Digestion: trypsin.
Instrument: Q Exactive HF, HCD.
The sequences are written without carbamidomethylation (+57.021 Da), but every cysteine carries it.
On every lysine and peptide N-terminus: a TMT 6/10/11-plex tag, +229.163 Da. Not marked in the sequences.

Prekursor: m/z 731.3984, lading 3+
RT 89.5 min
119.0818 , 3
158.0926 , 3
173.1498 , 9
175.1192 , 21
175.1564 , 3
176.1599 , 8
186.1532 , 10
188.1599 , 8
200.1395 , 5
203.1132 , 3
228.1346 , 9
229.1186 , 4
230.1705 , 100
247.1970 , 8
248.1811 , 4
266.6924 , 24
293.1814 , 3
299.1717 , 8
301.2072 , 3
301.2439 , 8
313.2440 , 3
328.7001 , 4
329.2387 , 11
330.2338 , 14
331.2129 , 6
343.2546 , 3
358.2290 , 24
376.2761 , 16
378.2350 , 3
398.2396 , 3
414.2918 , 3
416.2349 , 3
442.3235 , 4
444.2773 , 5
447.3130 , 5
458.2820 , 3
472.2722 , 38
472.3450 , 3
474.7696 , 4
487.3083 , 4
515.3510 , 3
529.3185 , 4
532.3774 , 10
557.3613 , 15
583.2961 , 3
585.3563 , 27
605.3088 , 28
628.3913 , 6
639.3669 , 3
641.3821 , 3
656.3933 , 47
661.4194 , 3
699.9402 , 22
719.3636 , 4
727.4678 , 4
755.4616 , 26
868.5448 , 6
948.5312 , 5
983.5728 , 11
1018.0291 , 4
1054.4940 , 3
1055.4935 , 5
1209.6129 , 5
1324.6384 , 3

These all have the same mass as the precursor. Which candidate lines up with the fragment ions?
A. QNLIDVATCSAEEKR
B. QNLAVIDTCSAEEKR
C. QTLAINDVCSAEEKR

B; QNLAVIDTCSAEEKR.

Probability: 99%
Annotated peaks: 158.09 [y1-NH3]; 175.12 [y1]; 200.14 [int NL-CO]; 228.13 [int NL]; 229.12 [int ID]; 230.17 [cleaved tag]; 266.69 [y2++]; 299.17 [int NLA]; 330.23 [a1]; 331.21 [y3++]; 358.23 [b1]; 398.24 [int NLAV]; 444.28 [a2]; 472.27 [b2]; 474.77 [y6++]; 487.31 [int EK]; 515.35 [y2-NH3]; 532.38 [y2]; 557.36 [a3]; 585.36 [b3]; 605.31 [y8++]; 639.37 [b4-NH3]; 656.39 [b4]; 661.42 [y3]; 719.36 [y10++]; 727.47 [a5]; 755.46 [b5]; 868.54 [b6]; 948.53 [y6]; 983.57 [b7]; 1209.61 [y8]; 1324.64 [y9]